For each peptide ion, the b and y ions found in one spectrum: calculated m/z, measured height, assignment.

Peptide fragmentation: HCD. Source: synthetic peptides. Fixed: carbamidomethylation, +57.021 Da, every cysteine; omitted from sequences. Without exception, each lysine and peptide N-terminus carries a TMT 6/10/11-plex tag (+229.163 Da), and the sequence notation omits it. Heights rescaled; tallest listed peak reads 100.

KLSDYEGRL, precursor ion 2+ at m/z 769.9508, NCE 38
288.203 -> 4 [y2]
345.224 -> 61 [y3]
451.789 -> 35 [b4++]
474.267 -> 4 [y4]
533.321 -> 6 [b5++]
587.428 -> 27 [b1]
597.842 -> 18 [b6++]
626.353 -> 9 [b7++]
637.330 -> 100 [y5]
700.512 -> 8 [b2]
704.403 -> 31 [b8++]
787.544 -> 5 [b3]
839.389 -> 11 [y7]
902.571 -> 78 [b4]
952.473 -> 9 [y8]
1065.635 -> 5 [b5]
1194.677 -> 22 [b6]
1251.698 -> 9 [b7]

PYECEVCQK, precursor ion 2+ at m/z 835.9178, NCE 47
327.223 -> 16 [b1]
376.276 -> 92 [y1]
490.286 -> 77 [b2]
504.334 -> 37 [y2]
619.329 -> 100 [b3]
664.365 -> 41 [y3]
763.433 -> 14 [y4]
779.360 -> 40 [b4]
908.402 -> 61 [b5]
1007.471 -> 8 [b6]

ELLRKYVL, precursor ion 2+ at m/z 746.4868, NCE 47
231.170 -> 9 [y2]
359.213 -> 100 [b1]
472.297 -> 69 [b2]
510.842 -> 4 [y6++]
549.874 -> 2 [b5++]
567.384 -> 2 [y7++]
585.381 -> 36 [b3]
631.405 -> 3 [b6++]
741.482 -> 32 [b4]
751.492 -> 11 [y4]
907.593 -> 3 [y5]
1020.677 -> 3 [y6]
1133.761 -> 4 [y7]

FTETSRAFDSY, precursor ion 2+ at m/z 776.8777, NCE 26
182.081 -> 2 [y1]
269.113 -> 2 [y2]
377.239 -> 8 [b1]
476.258 -> 6 [b6++]
478.286 -> 2 [b2]
511.777 -> 2 [b7++]
585.311 -> 2 [b8++]
607.329 -> 7 [b3]
642.825 -> 100 [b9++]
686.341 -> 5 [b10++]
708.377 -> 3 [b4]
795.409 -> 2 [b5]
845.379 -> 1 [y7]
946.427 -> 5 [y8]
1075.469 -> 2 [y9]
1176.517 -> 8 [y10]

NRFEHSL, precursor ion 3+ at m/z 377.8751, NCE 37
110.071 -> 100 [immonium H]
132.102 -> 23 [y1]
219.134 -> 11 [y2]
250.661 -> 31 [b2++]
324.195 -> 9 [b3++]
344.213 -> 7 [b1]
388.716 -> 88 [b4++]
457.246 -> 15 [b5++]
500.314 -> 3 [b2]
500.762 -> 2 [b6++]
647.383 -> 1 [b3]
776.425 -> 9 [b4]

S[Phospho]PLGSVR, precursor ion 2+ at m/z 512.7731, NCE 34
175.119 -> 58 [y1]
274.187 -> 6 [y2]
361.219 -> 4 [y3]
397.169 -> 68 [b1]
418.241 -> 17 [y4]
531.325 -> 5 [y5]
607.305 -> 9 [b3]
628.378 -> 100 [y6]
664.327 -> 7 [b4]